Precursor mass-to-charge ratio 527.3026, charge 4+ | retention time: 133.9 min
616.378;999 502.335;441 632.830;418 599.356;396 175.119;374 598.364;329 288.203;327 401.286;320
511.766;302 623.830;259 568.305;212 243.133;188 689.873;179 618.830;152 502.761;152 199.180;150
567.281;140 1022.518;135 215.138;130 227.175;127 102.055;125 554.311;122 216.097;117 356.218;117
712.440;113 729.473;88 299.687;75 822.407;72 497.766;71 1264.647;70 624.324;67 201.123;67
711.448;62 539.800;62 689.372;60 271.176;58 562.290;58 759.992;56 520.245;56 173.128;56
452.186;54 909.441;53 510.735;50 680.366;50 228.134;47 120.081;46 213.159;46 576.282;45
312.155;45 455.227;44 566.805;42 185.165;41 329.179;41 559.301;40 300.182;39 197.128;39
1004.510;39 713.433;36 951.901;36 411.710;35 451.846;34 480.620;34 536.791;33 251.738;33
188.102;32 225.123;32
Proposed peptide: GEHQKELSILELLNTLLR (almost certain)
PTMs: none
Calculated mass: 2105.1845 Da
Mass error: -1.5 ppm
Explained intensity: 82%
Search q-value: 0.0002
Protein match: Myb-binding protein 1A (Mybbp1a, Q7TPV4)
Observed mass: 2105.181 Da
Order not shown by the fragments: G1-Q4, K5-L7
Fragment matches: 175.119: y1; 288.203: y2; 401.286: y3; 502.335: y4; 616.378: y5; 452.186: b4; 822.407: b7; 411.710: b7(2+); 909.441: b8; 455.227: b8(2+); 1022.518: b9; 511.766: b9(2+); 568.305: b10(2+); 1264.647: b11; 632.830: b11(2+); 689.372: b12(2+); 271.176: y2-NH3; 598.364: y5-H2O; 599.356: y5-NH3; 299.687: y5-H2O(2+); 300.182: y5-NH3(2+); 711.448: y6-H2O; 712.440: y6-NH3; 1004.510: b9-H2O; 502.761: b9-H2O(2+); 559.301: b10-H2O(2+); 623.830: b11-H2O(2+); 624.324: b11-NH3(2+); 680.366: b12-H2O(2+); 173.128: internal LS-CO; 188.102: internal NT-CO; 197.128: internal TL-H2O; 199.180: internal IL-CO; 201.123: internal LS; 215.138: internal TL; 216.097: internal NT; 225.123: internal EL-H2O; 227.175: internal IL; 228.134: internal LN; 243.133: internal EL; 329.179: internal LNT; 356.218: internal ILE; 102.055: imm(E)

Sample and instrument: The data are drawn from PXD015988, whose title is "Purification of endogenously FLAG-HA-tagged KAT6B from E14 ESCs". Source species: Mus musculus. Experimental condition: strain: E14 embryonic stem cells; material: nuclear extract; genotype: endogenous N-terminal FLAG-HA-tagged Kat6b; treatment: FLAG affinity purification, bait KAT6B; extract: anti-FLAG pull-down eluate, in-gel trypsin digest. Enzymatic digestion was performed using trypsin. For these measurements the instrument was Orbitrap Fusion Lumos and fragmentation was done by HCD.